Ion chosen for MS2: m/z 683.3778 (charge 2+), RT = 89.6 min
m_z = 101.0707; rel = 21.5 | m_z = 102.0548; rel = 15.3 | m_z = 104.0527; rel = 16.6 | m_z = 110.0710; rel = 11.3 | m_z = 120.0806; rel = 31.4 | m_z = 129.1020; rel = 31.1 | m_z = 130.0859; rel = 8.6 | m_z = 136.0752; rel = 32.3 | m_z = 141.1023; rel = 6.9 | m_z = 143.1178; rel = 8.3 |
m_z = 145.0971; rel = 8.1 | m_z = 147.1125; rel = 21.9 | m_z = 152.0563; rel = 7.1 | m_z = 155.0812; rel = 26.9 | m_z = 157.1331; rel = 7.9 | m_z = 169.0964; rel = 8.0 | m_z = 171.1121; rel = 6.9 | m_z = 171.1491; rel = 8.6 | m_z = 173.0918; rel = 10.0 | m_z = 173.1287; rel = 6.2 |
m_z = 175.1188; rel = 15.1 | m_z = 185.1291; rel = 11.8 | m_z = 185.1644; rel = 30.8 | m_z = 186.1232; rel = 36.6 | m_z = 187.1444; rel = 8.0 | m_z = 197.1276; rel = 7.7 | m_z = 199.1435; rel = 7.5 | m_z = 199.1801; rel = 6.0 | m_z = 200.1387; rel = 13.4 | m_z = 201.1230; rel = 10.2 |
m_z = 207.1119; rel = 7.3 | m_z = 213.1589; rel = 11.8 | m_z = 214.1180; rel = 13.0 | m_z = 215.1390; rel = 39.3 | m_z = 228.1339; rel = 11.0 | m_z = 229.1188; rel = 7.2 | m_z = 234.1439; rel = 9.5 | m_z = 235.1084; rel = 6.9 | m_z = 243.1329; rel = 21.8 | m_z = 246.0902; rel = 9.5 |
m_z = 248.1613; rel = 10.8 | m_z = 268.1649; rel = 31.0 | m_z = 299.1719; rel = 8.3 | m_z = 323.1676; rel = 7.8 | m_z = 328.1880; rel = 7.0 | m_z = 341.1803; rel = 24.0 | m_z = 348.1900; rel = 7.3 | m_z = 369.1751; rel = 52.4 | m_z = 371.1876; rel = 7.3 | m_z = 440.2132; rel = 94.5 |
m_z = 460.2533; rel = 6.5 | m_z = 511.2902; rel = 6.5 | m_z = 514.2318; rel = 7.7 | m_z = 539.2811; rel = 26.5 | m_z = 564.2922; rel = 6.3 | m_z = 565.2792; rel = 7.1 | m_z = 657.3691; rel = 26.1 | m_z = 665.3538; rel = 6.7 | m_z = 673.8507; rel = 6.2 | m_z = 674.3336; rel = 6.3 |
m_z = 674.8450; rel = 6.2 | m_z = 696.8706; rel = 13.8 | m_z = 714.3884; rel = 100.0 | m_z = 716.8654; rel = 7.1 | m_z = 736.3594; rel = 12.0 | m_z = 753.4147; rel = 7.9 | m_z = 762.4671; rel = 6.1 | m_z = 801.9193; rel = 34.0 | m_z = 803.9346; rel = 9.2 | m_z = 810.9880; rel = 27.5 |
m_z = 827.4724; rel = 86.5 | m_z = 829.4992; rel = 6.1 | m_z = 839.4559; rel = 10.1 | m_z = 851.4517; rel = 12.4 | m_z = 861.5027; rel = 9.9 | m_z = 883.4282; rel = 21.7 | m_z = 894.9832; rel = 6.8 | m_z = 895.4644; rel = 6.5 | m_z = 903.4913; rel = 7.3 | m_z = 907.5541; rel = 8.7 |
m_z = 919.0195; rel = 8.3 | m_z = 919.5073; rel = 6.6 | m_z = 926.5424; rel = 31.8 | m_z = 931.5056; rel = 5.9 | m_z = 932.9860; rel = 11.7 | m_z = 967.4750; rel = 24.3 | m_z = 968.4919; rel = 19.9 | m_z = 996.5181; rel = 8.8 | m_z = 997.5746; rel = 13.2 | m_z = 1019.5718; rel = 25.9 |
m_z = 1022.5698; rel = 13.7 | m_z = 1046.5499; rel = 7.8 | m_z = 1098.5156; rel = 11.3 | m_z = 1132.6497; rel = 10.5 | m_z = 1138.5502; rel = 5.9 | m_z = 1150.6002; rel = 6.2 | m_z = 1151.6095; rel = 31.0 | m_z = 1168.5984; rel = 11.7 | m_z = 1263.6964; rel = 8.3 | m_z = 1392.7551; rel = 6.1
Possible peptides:
* (-17.03)-QGTVAVIGPLGNTR	secure, 98%
Calculated monoisotopic mass: 1364.7412 Da | Matched intensity: 33% | Backbone bonds with an ion: 6 of 13 | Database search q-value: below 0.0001
Peak labels: 714.3884 is y7 | 440.2132 is b5 | 827.4724 is y8 | 369.1751 is b4 | 926.5424 is y9 | 268.1649 is IGP internal | 539.2811 is b6 | 657.3691 is y6 | 341.1803 is a4 | 101.0707 is imm. Q | 175.1188 is y1 | 997.5746 is y10 | 511.2902 is a6

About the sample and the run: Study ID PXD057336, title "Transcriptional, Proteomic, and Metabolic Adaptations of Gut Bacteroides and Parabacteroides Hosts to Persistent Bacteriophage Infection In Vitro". Digested with trypsin. The measurements used Orbitrap Exploris 480 as the mass spectrometer and HCD for fragmentation.